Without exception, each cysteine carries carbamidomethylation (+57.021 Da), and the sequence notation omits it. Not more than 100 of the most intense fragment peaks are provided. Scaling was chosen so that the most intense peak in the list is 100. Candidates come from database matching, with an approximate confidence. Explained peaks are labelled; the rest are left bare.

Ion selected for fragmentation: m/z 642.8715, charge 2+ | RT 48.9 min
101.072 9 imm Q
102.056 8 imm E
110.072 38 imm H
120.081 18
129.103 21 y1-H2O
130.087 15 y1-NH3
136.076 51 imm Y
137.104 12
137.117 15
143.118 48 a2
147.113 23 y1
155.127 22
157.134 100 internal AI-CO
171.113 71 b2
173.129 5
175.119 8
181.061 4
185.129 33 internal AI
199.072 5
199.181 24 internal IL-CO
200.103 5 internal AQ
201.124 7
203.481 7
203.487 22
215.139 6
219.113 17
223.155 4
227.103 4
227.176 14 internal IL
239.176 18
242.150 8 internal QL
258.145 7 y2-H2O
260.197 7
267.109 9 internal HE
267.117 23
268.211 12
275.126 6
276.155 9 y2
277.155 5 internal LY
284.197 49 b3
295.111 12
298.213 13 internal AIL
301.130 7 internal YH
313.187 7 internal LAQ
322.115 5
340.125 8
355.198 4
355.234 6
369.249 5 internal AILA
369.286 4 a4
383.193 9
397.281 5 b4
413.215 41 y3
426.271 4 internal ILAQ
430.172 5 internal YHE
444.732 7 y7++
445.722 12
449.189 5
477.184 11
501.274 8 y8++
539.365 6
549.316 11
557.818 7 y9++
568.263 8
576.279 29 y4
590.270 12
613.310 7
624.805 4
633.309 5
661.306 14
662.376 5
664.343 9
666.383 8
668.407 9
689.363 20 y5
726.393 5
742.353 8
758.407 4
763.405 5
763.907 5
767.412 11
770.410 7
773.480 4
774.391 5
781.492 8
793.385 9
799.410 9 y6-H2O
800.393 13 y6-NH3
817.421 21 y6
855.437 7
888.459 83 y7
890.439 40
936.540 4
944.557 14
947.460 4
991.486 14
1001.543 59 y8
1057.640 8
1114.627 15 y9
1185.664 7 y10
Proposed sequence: VAILAQLYHEK (0.99)
Formula: C60H97N15O16; Backbone bonds with an ion: 10 of 10; Source protein: Coiled-coil domain-containing protein 97 (CCDC97, Q96F63); Residues: 93-103; Protein's organism: Homo sapiens; Residues whose order the peaks leave open: none

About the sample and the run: The biological material was derived from Homo sapiens. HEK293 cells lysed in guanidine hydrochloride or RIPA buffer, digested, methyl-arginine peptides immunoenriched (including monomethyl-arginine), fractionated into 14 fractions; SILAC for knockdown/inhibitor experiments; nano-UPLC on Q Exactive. Sample details: strain: HEK293; material: cells; method: SILAC labelling; fraction: 08. The proteins underwent trypsin digestion. For these spectra the fragmentation method was HCD.